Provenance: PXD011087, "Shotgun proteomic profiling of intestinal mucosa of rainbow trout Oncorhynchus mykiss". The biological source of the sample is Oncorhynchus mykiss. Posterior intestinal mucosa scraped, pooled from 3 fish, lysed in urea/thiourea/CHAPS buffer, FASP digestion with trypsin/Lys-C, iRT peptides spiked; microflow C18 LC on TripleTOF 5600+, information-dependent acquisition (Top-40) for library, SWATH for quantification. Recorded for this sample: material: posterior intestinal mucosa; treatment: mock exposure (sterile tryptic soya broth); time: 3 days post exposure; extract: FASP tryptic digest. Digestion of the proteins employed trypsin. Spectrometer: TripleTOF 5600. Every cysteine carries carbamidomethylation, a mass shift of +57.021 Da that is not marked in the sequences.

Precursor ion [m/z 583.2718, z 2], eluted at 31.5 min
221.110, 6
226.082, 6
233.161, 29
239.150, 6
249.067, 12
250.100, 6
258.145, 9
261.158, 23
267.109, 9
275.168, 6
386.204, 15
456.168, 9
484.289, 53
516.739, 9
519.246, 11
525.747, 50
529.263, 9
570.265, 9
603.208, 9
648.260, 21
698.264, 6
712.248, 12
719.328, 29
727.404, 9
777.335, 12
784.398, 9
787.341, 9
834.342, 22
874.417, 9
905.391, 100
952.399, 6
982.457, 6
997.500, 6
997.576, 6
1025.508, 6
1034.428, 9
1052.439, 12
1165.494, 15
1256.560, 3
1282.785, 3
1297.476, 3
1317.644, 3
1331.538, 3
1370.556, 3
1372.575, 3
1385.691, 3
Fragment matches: {"y2": 275.168, "y4": 519.246, "y6": 719.328, "y7": 834.342, "y8": 905.391, "y9": 1052.439, "b2": 261.158, "y2-NH3": 258.145, "y3-H2O": 386.204, "y9-H2O": 1034.428, "a2": 233.161}
Top hit: LFADAEDEQK
ID confidence: secure
Mods: none
Theoretical neutral mass: 1164.5299 Da
Mass error: -0.7 ppm
Share of listed intensity explained: 44%
Cleavages seen: 6 of 9